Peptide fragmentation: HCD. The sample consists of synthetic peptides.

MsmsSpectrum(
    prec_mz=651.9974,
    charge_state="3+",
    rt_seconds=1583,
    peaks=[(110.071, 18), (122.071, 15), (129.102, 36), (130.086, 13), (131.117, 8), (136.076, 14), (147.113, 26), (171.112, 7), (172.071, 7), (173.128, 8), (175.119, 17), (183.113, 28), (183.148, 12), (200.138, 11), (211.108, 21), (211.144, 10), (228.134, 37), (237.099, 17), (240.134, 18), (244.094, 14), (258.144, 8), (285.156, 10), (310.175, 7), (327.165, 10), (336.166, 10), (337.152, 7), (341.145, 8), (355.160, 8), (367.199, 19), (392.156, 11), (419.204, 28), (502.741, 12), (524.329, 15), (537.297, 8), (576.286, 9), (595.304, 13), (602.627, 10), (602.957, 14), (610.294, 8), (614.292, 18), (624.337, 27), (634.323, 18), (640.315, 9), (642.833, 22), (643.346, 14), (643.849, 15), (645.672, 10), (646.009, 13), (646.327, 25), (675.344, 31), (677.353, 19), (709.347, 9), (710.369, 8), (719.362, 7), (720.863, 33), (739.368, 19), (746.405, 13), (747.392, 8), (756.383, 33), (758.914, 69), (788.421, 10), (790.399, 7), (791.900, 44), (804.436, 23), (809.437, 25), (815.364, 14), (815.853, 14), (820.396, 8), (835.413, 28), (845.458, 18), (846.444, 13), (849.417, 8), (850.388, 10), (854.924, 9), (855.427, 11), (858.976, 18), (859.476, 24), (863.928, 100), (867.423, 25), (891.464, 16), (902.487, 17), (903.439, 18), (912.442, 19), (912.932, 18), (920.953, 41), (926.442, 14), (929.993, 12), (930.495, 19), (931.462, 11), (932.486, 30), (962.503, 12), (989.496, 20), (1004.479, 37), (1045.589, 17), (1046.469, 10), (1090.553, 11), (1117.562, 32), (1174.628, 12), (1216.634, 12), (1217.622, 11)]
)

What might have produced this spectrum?
LNGSAASHVLHQDSGLGYK (prob. 0.99)

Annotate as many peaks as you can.
110.07 (Imm-H), 129.10 (y1-H2O), 130.09 (y1-NH3), 136.08 (Imm-Y), 147.11 (y1), 171.11 (GL internal), 172.07 (NG internal), 200.14 (a2), 211.11 (b2-NH3), 228.13 (b2), 240.13 (SGL-H2O internal), 244.09 (QD internal), 258.14 (SGL internal), 285.16 (b3), 310.18 (y2), 355.16 (b4-NH3), 367.20 (y3), 502.74 (y9++), 537.30 (y5), 576.29 (y17+++), 624.34 (y6), 646.33 (prec-NH3+++), 677.35 (y12++), 709.35 (b14++), 720.86 (y13++), 739.37 (y7), 756.38 (y14++), 791.90 (y15++), 820.40 (b9-NH3), 835.41 (y16++), 849.42 (y8-H2O), 850.39 (y8-NH3), 854.92 (y17-H2O++), 855.43 (y17-NH3++), 863.93 (y17++), 867.42 (y8), 912.44 (y18-NH3++), 920.95 (y18++), 932.49 (b10-H2O), 1004.48 (y9), 1117.56 (y10), 1216.63 (y11)